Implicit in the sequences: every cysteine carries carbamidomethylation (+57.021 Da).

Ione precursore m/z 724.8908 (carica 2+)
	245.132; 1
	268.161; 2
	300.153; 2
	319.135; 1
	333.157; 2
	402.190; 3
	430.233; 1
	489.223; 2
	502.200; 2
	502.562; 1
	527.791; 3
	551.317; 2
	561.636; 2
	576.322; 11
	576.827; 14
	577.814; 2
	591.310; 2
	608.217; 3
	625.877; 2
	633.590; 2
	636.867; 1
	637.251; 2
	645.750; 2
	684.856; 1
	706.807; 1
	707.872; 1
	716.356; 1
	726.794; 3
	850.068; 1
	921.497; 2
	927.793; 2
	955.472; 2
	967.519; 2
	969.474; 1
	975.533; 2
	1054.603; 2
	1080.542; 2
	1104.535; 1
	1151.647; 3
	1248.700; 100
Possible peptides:
  AEPPPAEVVAALER [low]
Measured neutral mass: 1447.767 Da
Peak identities: y10 1054.603 | y10^2+ 527.791 | y11 1151.647 | y11^2+ 576.322 | y12 1248.700 | y11^2+ isotope 576.827

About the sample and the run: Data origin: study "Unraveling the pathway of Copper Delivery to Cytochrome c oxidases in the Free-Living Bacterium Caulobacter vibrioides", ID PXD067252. Origin (species): Caulobacter vibrioides NA1000. Sample details: strain: NA1000; material: whole cells. Peptides were produced with trypsin as the protease. The instrument used was timsTOF Pro.